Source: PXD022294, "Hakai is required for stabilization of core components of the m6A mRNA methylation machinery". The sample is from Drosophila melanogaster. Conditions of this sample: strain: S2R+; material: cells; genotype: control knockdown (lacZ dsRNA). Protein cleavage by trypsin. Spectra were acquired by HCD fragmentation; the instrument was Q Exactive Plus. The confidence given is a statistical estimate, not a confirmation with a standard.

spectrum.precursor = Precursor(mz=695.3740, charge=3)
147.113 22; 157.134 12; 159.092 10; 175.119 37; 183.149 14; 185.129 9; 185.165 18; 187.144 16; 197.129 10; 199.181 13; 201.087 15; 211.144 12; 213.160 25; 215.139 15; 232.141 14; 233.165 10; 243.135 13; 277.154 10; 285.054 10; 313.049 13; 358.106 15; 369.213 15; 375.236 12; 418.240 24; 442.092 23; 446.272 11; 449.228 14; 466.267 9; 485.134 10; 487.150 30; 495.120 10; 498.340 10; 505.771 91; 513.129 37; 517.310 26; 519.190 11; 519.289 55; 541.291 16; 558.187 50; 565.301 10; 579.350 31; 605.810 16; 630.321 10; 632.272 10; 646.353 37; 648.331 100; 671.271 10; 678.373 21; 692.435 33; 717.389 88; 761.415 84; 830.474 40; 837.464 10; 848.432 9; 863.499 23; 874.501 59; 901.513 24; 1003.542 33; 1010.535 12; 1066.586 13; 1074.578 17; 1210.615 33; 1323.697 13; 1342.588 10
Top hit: IPASPIIGNM(+15.99)AELLETSVGR
How sure: 0.98
Alternatives: n/a
Calculated mass: 2083.0983 Da
Precursor error: +0.9 ppm
Share of listed intensity explained: 44%
Bonds covered: 15 of 19
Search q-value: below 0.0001
Source protein: Titin (clone 1.14, B7Z0I8)
Protein positions: 902-921
Taxon: Drosophila melanogaster
Precursor neutral mass: 2083.100 Da
Fragment assignments:
175.119 → y1
232.141 → y2
418.240 → y4
519.289 → y5
648.331 → y6
761.415 → y7
874.501 → y8
1003.542 → y9
1074.578 → y10
211.144 → b2
369.213 → b4
466.267 → b5
579.350 → b6
692.435 → b7
863.499 → b9
1010.535 → b10
1210.615 → b12
1323.697 → b13
630.321 → y6-18
183.149 → a2
201.087 → AE internal
215.139 → EL-28 internal
243.135 → EL internal